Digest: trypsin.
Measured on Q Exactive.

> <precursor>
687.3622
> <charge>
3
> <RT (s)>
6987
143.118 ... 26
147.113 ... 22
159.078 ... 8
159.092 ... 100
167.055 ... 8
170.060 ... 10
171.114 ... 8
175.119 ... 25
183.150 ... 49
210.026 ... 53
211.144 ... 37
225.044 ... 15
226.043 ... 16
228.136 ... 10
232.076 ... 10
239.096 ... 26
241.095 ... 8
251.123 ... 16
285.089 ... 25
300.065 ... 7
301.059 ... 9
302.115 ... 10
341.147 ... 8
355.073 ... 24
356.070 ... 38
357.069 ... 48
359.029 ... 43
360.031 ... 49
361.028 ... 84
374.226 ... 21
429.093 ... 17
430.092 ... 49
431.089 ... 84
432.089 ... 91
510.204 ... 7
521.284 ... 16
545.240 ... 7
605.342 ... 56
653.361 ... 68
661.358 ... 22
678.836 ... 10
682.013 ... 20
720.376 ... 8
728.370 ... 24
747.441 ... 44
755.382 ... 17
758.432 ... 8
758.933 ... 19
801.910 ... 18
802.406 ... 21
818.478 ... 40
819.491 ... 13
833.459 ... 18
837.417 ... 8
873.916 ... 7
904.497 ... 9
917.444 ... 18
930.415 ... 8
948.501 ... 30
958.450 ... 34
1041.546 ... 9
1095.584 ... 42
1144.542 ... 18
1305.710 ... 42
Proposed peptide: WDGSVPLPIFSTVAEGKEK - strong
Modifications: none
Chemical formula: C95H146N22O29
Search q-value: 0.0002
Observed mass: 2059.065 Da
Fragment assignments: 147.113 y1 | 159.092 immonium W | 302.115 b2 | 545.240 b5 | 653.361 y12^2 | 661.358 y6 | 755.382 b7 | 758.432 y14^2 | 948.501 y9 | 1095.584 y10 | 1305.710 y12